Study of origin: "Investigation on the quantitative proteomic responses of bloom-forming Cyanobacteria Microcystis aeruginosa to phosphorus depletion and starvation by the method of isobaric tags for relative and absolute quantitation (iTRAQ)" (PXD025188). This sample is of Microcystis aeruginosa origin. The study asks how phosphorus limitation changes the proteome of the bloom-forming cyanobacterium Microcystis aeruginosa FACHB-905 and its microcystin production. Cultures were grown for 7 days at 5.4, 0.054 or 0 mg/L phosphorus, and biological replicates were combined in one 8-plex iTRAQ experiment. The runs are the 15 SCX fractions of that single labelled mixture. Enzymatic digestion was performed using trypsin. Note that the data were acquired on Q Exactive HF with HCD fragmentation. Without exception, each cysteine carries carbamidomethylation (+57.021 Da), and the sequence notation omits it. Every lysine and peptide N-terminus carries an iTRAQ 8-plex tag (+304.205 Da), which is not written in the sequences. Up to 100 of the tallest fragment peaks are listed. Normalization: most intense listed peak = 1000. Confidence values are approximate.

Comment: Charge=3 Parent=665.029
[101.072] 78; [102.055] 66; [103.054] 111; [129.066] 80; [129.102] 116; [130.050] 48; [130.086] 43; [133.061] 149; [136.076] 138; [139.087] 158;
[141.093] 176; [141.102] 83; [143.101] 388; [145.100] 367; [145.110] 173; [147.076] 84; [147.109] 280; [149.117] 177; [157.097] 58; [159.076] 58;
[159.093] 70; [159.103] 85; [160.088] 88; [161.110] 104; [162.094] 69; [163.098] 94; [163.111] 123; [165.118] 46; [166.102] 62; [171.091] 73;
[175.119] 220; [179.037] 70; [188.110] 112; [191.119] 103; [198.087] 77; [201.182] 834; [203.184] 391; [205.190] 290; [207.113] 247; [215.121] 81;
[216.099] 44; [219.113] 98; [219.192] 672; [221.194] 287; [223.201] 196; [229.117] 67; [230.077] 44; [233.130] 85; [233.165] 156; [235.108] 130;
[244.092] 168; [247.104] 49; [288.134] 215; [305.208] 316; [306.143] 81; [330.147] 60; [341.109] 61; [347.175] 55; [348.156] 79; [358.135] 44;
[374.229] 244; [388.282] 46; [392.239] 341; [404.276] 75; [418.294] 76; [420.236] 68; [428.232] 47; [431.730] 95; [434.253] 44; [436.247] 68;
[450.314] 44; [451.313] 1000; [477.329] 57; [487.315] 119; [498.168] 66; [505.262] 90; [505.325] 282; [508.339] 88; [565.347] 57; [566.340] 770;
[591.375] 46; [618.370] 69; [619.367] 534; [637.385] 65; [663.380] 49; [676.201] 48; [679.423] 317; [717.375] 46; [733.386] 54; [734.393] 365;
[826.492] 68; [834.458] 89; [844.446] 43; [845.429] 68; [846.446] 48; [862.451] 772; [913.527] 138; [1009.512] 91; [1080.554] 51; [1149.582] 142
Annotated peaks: 451.313 is y1, 566.340 is y2, 679.423 is y3, 826.492 is y4, 913.527 is y5, 392.239 is b1, 505.325 is b2, 619.367 is b3, 734.393 is b4, 862.451 is b5, 1009.512 is b6, 1080.554 is b7, 487.315 is b2-H2O, 844.446 is b5-H2O, 845.429 is b5-NH3, 1149.582 is b8-H2O, 477.329 is a2, 591.375 is a3, 834.458 is a5, 288.134 is int FAS-H2O, 306.143 is int FAS, 358.135 is int NN(+0.98)Q, 101.072 is imm(Q), 305.208 is intact tag
Shortlist:
1. SLNN(+0.98)QFASFIDK: confident
Molecular formula: C76[13C]14H141N21[15N]2O27 | Matched intensity: 38% | Cleavages seen: 11 of 11 | Taxon: Homo sapiens | Measured neutral mass: 1992.065 Da | Residues the ladder does not order: none